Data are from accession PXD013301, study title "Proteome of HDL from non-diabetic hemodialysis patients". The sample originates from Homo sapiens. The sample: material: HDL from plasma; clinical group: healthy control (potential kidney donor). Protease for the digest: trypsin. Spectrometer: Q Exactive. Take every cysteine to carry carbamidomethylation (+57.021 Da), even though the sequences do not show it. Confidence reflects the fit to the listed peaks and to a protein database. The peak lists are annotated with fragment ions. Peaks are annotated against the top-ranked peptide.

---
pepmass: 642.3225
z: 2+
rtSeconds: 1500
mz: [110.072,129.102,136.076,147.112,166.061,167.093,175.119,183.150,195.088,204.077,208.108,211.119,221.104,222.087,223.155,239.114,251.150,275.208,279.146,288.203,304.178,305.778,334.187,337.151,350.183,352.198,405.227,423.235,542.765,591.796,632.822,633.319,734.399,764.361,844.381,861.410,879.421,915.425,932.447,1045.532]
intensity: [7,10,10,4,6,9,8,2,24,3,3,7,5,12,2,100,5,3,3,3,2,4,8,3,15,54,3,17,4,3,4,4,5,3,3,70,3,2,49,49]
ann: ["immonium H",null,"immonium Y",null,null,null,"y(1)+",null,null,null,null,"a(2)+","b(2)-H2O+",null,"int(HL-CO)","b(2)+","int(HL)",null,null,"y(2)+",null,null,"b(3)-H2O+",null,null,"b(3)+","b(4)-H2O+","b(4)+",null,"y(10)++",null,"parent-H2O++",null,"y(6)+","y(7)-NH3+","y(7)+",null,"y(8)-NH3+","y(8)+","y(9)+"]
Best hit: THLAPYSD(-h2o)ELR
Reliability: 45%
Competing matches: THLAPYSDE(-h2o)LR 25%; THLAPYS(-h2o)DELR 15%
The fragments leave the site open.
Protein: Apolipoprotein A-I (APOA1, P02647)
Organism: Homo sapiens
Measured neutral mass: 1282.630 Da